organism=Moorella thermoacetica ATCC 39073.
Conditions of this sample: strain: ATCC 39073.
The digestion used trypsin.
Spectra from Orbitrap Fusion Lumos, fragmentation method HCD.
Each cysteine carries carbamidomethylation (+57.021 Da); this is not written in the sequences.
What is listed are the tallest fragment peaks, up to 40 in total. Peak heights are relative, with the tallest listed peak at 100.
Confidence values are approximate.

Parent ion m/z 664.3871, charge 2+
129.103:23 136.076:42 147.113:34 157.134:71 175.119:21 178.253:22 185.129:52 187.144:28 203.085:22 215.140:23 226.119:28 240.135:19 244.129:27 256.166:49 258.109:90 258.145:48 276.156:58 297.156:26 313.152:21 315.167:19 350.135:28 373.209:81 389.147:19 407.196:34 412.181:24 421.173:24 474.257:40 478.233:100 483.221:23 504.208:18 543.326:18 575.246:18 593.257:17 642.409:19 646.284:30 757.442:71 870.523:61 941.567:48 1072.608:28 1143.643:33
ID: ALAMALGLLTPEK
Conf.: high, 99%
PTMs: none; Theoretical neutral mass: 1326.7581 Da; Matched intensity: 53%; Bonds covered: 9 of 12; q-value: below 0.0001
Fragment matches: 147.113: y1 | 276.156: y2 | 373.209: y3 | 474.257: y4 | 757.442: y7 | 870.523: y8 | 941.567: y9 | 1072.608: y10 | 1143.643: y11 | 185.129: b2 | 256.166: b3 | 129.103: y1-H2O | 258.145: y2-H2O | 157.134: a2 | 187.144: int(LT-CO) | 203.085: int(AM) | 215.140: int(LT)